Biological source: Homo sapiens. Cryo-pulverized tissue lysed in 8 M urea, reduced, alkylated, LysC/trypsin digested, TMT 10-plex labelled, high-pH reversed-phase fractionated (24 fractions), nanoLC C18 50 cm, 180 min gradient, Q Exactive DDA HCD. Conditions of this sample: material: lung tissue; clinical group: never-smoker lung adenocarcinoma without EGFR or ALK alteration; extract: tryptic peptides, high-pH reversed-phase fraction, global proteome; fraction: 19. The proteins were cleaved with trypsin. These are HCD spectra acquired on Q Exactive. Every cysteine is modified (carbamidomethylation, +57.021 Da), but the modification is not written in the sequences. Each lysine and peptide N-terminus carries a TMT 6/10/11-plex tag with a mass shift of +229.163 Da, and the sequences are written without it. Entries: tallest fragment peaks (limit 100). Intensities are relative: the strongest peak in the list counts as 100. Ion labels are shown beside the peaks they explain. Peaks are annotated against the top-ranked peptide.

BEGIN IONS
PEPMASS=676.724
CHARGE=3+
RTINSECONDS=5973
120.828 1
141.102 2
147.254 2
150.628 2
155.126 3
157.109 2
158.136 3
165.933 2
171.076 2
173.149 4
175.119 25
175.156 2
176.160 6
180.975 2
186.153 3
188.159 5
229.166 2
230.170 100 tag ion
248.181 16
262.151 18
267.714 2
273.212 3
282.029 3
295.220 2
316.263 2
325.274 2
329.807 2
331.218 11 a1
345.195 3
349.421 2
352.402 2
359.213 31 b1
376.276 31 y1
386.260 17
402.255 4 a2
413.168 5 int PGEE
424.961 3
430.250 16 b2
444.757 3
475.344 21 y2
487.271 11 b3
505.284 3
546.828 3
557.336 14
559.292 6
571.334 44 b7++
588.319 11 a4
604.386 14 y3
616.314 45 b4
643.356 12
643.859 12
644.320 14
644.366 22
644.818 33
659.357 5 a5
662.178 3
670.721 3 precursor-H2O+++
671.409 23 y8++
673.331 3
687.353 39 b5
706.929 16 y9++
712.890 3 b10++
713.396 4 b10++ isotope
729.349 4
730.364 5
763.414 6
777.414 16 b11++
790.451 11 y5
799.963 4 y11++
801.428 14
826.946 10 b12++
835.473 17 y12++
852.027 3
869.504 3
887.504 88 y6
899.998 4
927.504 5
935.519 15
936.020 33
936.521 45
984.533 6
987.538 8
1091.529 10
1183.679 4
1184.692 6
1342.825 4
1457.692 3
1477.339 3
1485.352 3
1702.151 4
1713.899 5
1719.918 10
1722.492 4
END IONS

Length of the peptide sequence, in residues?
Residues: 13.

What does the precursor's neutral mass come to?
Neutral mass = 3 × (m/z − 1.00728) = 2027.150 Da.

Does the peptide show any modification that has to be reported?
Nope.

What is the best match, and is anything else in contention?
EAGEAPKPGEEVK
Estimated probability: 99%

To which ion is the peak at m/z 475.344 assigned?
Ion: y2. m/z: 475.344. Corresponds to the last 2 residues (VK), charge 1+.

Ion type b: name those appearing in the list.
b1, b2, b3, b4, b5, b7, b10, b11 and b12.

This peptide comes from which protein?
PH and SEC7 domain-containing protein 4 (PSD4, Q8NDX1), residues 507 to 519.